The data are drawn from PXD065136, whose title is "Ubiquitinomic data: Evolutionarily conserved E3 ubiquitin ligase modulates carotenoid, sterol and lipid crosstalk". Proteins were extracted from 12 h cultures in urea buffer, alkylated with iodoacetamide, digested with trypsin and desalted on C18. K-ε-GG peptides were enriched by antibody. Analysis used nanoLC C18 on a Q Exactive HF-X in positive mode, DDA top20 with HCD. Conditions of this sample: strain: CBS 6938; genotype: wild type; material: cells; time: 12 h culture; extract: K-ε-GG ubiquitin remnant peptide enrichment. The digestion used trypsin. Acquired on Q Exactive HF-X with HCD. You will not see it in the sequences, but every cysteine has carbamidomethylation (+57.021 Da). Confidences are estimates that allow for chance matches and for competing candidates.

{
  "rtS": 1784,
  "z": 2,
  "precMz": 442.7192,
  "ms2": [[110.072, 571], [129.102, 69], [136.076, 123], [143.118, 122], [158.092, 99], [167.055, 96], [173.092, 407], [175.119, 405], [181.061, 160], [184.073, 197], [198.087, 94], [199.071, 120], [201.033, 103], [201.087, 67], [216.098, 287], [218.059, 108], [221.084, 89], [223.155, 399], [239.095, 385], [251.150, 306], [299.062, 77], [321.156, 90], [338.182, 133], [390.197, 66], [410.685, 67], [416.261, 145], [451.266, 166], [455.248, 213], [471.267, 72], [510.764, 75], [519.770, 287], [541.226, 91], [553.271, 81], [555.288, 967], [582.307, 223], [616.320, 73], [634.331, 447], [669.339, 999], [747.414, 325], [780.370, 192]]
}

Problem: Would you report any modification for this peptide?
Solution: No, there is none to report.

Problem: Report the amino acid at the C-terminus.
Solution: R, arginine.

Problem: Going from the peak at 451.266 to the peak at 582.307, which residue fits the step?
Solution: Observed difference: 131.041. Matching residue: methionine (M). Residue mass: 131.040.

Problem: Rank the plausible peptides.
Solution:
1. SQSMLYR, 99%

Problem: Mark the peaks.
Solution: y(5) (669.339) | y(1) (175.119) | b(2) (216.098) | y(4) (582.307) | y(6)-NH3 (780.370) | y(3) (451.266) | y(2) (338.182) | imm Y (136.076) | b(2)-NH3 (199.071) | y(1)-NH3 (158.092) | b(2)-H2O (198.087) | y(2)-NH3 (321.156) | y(6)-H2O 2+ (390.197)

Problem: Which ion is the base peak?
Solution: m/z 669.339 represents y(5), namely the last 5 residues (SMLYR), charge 1+.

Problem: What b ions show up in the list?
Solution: b2.

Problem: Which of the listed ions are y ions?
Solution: y1, y2, y3, y4 and y5.

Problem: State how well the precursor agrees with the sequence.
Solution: Theoretical m/z = 442.7184, thus error = +1.9 ppm.